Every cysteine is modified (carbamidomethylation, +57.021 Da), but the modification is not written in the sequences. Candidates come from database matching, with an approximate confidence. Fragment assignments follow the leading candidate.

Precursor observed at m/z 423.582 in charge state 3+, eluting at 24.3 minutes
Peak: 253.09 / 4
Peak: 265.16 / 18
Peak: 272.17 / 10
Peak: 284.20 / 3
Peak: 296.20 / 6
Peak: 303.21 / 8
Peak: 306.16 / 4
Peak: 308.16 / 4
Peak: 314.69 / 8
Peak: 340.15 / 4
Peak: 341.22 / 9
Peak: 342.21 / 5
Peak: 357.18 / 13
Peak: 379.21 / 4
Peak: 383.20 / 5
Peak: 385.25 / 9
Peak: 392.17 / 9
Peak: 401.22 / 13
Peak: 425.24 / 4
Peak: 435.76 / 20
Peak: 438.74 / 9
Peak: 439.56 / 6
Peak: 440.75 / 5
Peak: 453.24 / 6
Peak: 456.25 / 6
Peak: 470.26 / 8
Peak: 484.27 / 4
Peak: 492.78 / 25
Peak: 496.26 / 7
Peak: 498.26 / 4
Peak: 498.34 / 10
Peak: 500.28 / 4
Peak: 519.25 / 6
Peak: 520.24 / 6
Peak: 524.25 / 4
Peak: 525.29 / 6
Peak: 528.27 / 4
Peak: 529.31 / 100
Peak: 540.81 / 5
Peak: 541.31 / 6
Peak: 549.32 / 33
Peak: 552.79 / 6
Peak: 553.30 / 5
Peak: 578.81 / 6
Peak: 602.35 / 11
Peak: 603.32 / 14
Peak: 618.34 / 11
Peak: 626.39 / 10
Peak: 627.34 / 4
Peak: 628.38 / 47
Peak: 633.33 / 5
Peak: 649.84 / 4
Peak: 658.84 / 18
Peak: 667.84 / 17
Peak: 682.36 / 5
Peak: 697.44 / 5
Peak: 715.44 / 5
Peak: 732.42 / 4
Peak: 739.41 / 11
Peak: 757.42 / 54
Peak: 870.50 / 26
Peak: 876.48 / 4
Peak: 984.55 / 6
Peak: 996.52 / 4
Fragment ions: [(303.21, "y(2) +RK"), (529.31, "y(4) +PE"), (265.16, "y(4)++"), (628.38, "y(5) +V"), (314.69, "y(5)++"), (757.42, "y(6) +E"), (379.21, "y(6)++"), (870.50, "y(7) +L"), (435.76, "y(7)++"), (984.55, "y(8) +N"), (492.78, "y(8)++"), (549.32, "y(9)++ +L"), (284.20, "b(3) +GLL"), (739.41, "y(6)-H2O"), (484.27, "y(8)-NH3++"), (540.81, "y(9)-NH3++"), (341.22, "int. LLN"), (357.18, "int. NLE"), (383.20, "int. PER"), (456.25, "int. NLEV"), (470.26, "int. LNLE"), (541.31, "y(9)-NH3++ isotope")]
Putative peptide: GLLNLEVPERK via the M+1 peak [90%]
Elemental formula: C56H98N16O17
Theoretical neutral mass: 1266.7296 Da
Observed mass: 1267.724 Da (M+1 peak)

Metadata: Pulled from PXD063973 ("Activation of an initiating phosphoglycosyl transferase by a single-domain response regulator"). The origin of the sample is Myxococcus xanthus DK 1622. Recorded for this sample: strain: DK1622 background; material: cells. Enzyme used for proteolysis: trypsin. Instrument: Orbitrap Exploris 480 (fragmentation by HCD).